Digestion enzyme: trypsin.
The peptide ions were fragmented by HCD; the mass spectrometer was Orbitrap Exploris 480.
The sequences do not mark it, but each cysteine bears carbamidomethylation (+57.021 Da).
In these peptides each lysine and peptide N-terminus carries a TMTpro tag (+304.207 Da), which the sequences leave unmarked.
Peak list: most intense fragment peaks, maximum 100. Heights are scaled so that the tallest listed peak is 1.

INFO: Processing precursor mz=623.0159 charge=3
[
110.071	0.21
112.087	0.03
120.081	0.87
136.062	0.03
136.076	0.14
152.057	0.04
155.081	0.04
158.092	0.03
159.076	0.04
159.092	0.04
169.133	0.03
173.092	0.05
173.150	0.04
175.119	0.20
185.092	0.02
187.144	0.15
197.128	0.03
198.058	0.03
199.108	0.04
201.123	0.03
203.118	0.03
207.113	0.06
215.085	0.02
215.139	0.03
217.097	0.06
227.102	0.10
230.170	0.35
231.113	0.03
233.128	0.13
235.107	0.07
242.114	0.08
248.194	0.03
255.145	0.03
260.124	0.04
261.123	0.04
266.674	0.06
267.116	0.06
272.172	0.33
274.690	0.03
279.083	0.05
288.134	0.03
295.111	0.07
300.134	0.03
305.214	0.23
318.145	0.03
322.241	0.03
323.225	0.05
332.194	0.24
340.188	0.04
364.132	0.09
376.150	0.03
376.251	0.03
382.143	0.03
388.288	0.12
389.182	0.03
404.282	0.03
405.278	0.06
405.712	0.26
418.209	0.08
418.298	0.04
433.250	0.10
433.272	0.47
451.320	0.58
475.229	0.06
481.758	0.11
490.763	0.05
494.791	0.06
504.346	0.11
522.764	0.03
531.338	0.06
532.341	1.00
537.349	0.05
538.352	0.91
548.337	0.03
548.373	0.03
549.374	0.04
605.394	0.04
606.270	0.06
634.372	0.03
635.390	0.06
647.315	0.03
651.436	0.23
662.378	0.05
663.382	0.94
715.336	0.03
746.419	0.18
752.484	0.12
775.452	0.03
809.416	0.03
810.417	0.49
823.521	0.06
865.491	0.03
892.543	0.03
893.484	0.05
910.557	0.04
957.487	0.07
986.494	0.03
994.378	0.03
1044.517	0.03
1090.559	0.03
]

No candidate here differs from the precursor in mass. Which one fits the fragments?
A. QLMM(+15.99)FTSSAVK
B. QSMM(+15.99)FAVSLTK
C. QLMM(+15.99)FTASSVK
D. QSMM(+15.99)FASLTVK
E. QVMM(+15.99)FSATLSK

E. Matches (b and y ions) = 2 for A, 3 for B, 2 for C, 3 for D and 12 for E.

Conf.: 0.99
Ion assignments: immonium F = 120.08; internal AT-H2O = 155.08; internal SA = 159.08; internal AT = 173.09; internal TL-CO = 187.14; internal TL-H2O = 197.13; internal LS = 201.12; internal FS-CO = 207.11; internal TL = 215.14; internal FS-H2O = 217.10; internal FS = 235.11; internal SAT-H2O = 242.11; internal SAT = 260.12; internal M(+15.99)F-CO = 267.12; internal MM(+15.99) = 279.08; internal M(+15.99)F = 295.11; intact tag = 305.21; internal M(+15.99)FS-H2O = 364.13; internal M(+15.99)FS = 382.14; a1 = 405.28; b1 = 433.27; y1 = 451.32; a2 = 504.35; b2 = 532.34; y2 = 538.35; a3 = 635.39; y3 = 651.44; b3 = 663.38; b4-CH4SO = 746.42; y4 = 752.48; b4 = 810.42; y5 = 823.52; y6-H2O = 892.54; b5-CH4SO = 893.48; y6 = 910.56; b5 = 957.49; b6 = 1044.52